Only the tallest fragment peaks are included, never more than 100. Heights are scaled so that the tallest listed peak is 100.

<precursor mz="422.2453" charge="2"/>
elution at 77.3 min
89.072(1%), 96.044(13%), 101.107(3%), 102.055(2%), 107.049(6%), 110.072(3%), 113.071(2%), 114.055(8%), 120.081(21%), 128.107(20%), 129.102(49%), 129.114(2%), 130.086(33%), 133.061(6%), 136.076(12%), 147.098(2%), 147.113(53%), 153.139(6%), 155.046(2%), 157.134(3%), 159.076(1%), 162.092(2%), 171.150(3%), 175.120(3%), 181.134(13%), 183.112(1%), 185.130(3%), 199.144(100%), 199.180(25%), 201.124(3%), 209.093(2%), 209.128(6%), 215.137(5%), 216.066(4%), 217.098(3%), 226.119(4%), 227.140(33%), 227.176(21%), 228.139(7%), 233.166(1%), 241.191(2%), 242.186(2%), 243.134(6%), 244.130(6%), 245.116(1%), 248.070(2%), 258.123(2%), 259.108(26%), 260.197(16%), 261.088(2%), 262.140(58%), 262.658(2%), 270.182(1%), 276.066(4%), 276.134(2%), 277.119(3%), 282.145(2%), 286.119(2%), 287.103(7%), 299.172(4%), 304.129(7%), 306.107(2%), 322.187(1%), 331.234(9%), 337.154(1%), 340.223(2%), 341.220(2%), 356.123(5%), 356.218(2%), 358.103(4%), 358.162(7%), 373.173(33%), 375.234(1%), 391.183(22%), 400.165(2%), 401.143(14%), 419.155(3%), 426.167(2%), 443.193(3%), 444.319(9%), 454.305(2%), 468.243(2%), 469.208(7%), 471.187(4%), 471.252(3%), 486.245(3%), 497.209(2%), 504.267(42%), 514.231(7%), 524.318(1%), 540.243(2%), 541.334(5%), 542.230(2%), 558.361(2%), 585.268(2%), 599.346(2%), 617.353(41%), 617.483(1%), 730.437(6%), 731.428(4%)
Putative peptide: [Acetyl]-ALILEDK - 0.90
Modified residues: acetylation on the N-terminus
Formula: C38H66N8O13
Monoisotopic mass: 842.4749 Da
Mass error: +1.3 ppm
Bonds covered: 6 of 6
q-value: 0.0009
Fragment ions:
101.107: imm. K
102.055: imm. E
114.055: b1+
129.102: y1-H2O+
130.086: y1-NH3+
147.113: y1+
199.144: a2+
199.180: LI-CO internal
209.128: b2-H2O+
215.137: LE-CO internal
227.140: b2+
227.176: LI internal
243.134: LE internal
244.130: y2-H2O+
245.116: y2-NH3+
262.140: y2+
340.223: b3+
356.218: ILE internal
358.162: LED internal
373.173: y3-H2O+
391.183: y3+
504.267: y4+
599.346: y5-H2O+
617.353: y5+
730.437: y6+

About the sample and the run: Organism: Bombyx mori. Recorded for this sample: material: whole animal; time: egg, freshly laid (white); stage: egg. Protease: trypsin. Data were collected with HCD fragmentation on Orbitrap Exploris 480.